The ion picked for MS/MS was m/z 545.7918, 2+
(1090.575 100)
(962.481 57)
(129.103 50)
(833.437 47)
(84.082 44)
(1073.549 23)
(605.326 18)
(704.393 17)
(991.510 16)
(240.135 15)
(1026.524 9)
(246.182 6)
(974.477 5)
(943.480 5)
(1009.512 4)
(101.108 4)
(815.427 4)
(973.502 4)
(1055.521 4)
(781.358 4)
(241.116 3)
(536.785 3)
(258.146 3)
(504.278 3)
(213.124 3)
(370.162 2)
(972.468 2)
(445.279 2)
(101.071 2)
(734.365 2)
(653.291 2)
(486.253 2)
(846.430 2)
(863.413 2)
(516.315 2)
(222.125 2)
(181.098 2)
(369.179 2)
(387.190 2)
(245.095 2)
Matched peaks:
| m/z | ion |
|---|---|
| 84.082 | imm(K-NH3) |
| 101.108 | a1 |
| 240.135 | b2-H2O |
| 241.116 | b2-NH3 |
| 258.146 | b2 |
| 369.179 | b3-H2O |
| 370.162 | b3-NH3 |
| 387.190 | b3 |
| 486.253 | b4 |
| 504.278 | y4 |
| 536.785 | parent-H2O(2+) |
| 605.326 | y5 |
| 704.393 | y6 |
| 815.427 | y7-H2O |
| 833.437 | y7 |
| 962.481 | y8 |
| 973.502 | b8 |
| 1090.575 | parent |
Hits:
- KEEVTTREV	firm, 99%
Modifications: none; Molecular formula: C45H79N13O18; Calculated monoisotopic mass: 1089.5666 Da; Intensity explained: 69%; Source protein: Lamin-B2 (LMNB2, Q03252); Residues: 81-89; Neutral mass: 1089.569 Da; Stretches of unproven order: T6-E8
Probably co-isolated: M[Oxidation]PDNTAAQKV (2+), giving b2 245.095, y2 246.182, y4 445.279, y5 516.315, y8 846.430, y9 943.480

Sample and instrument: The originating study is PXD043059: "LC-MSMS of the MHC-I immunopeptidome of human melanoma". Organism(s): Homo sapiens. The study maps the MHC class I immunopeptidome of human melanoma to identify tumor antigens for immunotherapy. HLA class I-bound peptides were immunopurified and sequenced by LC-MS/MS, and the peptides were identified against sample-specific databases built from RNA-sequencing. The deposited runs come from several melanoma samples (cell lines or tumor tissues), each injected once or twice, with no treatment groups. Recorded for this sample: extract: MHC class I immunoprecipitated peptides. The spectra come from peptides that were not subjected to protease digestion. The peptides were measured on orbitrap.